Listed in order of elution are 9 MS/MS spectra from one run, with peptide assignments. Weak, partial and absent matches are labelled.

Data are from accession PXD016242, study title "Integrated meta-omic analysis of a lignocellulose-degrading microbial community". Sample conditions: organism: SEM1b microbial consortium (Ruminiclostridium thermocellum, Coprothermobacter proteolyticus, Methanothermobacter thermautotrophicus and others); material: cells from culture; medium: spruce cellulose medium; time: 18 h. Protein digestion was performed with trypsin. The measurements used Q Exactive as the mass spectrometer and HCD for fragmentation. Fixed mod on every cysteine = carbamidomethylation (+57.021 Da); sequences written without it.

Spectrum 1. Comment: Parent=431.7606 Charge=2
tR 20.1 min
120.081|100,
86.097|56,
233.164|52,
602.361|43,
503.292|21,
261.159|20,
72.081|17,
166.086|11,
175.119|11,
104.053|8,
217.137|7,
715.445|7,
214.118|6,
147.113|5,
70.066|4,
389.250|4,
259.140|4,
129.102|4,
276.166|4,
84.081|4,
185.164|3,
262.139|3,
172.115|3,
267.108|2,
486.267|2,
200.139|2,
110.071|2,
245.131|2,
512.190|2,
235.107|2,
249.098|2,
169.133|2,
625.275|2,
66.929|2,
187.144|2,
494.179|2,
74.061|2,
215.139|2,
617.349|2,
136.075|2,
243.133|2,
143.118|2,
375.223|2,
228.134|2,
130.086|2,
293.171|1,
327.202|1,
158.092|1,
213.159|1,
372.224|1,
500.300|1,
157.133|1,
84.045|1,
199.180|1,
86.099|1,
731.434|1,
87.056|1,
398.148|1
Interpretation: FLVNITR
ID confidence: strong
Assignments: imm. V at 72.081; imm. T at 74.061; imm. L/I at 86.097; imm. N at 87.056; imm. F at 120.081; y1-NH3 at 158.092; y1 at 175.119; int LV-CO at 185.164; int IT-CO at 187.144; int NI-CO at 200.139; int LV at 213.159; int VN at 214.118; int IT at 215.139; int NI at 228.134; a2 at 233.164; y2-NH3 at 259.140; b2 at 261.159; y2 at 276.166; y5-NH3++ at 293.171; int LVN at 327.202; y3-NH3 at 372.224; y3 at 389.250; y4-NH3 at 486.267; y4 at 503.292; y5 at 602.361; y6 at 715.445

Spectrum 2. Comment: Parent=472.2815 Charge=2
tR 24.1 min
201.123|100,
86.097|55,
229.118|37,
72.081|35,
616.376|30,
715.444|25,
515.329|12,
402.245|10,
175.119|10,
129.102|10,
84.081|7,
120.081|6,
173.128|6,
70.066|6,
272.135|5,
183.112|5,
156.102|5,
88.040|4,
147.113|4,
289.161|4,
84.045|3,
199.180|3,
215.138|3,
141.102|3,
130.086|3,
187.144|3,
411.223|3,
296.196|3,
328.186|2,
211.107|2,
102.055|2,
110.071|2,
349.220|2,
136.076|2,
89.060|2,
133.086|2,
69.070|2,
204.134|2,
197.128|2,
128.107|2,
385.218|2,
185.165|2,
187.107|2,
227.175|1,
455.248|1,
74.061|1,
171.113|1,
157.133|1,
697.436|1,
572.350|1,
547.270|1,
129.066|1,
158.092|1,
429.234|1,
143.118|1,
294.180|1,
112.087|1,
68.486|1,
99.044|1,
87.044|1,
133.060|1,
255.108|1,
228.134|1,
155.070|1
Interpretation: ILDSLINR
ID confidence: weak
Not ruled out: ISIDGIGIR [very weak]
Assignments (top candidate): imm. L/I at 86.097; imm. D at 88.040; imm. R-NH3 at 112.087; y1-NH3 at 158.092; y1 at 175.119; a2 at 199.180; b2 at 227.175; y2-NH3 at 272.135; y2 at 289.161; y3-NH3 at 385.218; y3 at 402.245; b4-H2O at 411.223; b4 at 429.234; y4 at 515.329

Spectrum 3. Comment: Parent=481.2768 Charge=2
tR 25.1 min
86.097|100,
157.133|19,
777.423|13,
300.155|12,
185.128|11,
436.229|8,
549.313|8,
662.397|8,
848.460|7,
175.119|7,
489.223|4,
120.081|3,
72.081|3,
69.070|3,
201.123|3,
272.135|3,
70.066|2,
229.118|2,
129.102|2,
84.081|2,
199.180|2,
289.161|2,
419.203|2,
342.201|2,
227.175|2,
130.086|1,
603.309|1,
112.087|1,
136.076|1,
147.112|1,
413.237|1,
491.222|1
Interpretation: LAIEVFNR
ID confidence: moderate
Assignments: imm. V at 72.081; imm. L/I at 86.097; imm. R-NH3 at 112.087; imm. F at 120.081; a2 at 157.133; y1 at 175.119; b2 at 185.128; int EV-CO at 201.123; int EV at 229.118; y2-NH3 at 272.135; y2 at 289.161; int IEV at 342.201; int AIEV at 413.237; y3-NH3 at 419.203; y3 at 436.229; y6 at 777.423; y7 at 848.460

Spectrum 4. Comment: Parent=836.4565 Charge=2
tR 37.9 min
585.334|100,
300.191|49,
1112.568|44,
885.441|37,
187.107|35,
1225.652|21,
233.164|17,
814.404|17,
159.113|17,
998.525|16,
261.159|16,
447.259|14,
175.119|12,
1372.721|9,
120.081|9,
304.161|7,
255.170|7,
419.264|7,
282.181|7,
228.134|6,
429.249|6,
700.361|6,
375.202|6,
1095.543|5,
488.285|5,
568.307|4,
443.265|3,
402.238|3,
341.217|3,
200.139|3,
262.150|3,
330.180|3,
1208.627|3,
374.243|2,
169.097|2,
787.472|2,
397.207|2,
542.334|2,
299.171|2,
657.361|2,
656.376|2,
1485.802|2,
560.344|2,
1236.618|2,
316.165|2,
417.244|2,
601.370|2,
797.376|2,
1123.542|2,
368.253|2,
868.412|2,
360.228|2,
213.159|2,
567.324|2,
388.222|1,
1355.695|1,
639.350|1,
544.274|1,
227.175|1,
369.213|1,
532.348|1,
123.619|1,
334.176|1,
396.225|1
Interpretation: unknown

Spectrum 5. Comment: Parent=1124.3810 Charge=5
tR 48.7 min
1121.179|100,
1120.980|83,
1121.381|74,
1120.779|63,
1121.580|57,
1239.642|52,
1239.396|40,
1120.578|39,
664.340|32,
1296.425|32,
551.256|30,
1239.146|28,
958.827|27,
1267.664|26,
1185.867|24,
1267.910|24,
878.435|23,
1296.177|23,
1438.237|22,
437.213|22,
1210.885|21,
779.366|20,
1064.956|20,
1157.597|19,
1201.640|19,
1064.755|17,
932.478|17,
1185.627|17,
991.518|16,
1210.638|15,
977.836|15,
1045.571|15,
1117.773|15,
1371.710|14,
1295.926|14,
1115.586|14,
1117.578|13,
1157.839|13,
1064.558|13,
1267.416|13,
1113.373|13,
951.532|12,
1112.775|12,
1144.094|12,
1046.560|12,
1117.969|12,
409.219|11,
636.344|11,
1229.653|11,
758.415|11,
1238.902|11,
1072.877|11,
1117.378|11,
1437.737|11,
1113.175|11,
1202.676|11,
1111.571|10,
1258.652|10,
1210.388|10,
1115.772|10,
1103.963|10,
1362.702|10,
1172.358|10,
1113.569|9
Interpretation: no peptide assigned

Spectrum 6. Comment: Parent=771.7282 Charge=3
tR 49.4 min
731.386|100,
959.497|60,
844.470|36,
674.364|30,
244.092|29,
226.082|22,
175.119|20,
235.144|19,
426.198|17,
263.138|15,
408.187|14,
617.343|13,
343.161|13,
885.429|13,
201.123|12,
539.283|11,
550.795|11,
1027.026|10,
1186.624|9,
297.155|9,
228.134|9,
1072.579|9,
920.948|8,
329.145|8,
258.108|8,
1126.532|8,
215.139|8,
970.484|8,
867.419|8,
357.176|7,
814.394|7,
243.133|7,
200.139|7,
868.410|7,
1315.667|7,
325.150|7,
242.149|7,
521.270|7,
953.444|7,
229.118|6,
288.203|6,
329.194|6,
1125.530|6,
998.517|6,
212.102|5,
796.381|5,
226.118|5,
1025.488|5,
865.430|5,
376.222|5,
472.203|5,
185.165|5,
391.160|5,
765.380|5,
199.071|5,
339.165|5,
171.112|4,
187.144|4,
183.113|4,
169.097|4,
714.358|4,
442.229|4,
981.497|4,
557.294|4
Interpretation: unassigned

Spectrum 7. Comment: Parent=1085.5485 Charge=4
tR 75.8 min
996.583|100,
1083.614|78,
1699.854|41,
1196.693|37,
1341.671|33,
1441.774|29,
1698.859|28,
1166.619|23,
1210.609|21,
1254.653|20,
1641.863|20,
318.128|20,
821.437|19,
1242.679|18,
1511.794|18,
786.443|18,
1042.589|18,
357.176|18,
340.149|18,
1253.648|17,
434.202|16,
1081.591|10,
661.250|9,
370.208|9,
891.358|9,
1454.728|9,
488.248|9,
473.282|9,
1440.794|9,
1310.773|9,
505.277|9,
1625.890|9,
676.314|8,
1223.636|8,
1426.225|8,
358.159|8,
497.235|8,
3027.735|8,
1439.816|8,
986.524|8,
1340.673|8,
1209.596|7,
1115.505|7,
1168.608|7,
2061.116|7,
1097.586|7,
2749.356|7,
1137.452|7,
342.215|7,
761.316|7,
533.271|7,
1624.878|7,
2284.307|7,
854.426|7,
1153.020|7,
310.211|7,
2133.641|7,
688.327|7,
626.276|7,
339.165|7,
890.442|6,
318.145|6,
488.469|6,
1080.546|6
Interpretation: unidentified

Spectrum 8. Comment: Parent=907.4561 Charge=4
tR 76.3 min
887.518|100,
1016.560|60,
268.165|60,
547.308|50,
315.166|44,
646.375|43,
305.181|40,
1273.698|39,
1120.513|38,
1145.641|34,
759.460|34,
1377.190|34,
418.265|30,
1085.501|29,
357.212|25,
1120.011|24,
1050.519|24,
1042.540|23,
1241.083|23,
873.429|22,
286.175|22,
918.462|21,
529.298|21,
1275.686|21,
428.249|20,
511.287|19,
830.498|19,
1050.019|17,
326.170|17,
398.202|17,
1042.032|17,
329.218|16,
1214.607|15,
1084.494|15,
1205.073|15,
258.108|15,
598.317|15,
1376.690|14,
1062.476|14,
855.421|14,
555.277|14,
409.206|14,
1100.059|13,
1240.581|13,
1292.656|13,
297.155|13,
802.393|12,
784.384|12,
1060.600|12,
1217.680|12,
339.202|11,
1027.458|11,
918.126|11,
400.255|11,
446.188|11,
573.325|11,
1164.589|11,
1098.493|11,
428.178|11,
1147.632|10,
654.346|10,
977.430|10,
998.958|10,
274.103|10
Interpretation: no confident match

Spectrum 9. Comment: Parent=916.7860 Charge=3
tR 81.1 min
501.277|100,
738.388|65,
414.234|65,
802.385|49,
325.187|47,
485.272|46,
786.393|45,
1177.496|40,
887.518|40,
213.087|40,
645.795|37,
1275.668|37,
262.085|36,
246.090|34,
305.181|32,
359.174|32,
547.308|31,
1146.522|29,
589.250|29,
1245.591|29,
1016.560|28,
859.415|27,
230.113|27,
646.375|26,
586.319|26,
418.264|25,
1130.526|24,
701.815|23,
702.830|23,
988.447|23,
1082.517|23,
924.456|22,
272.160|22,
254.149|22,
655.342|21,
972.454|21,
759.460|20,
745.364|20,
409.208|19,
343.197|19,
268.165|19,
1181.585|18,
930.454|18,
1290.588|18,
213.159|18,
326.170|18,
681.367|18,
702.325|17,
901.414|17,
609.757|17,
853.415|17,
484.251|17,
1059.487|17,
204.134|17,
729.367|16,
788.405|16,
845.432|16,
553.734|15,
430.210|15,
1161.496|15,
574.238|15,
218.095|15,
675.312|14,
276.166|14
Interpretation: none found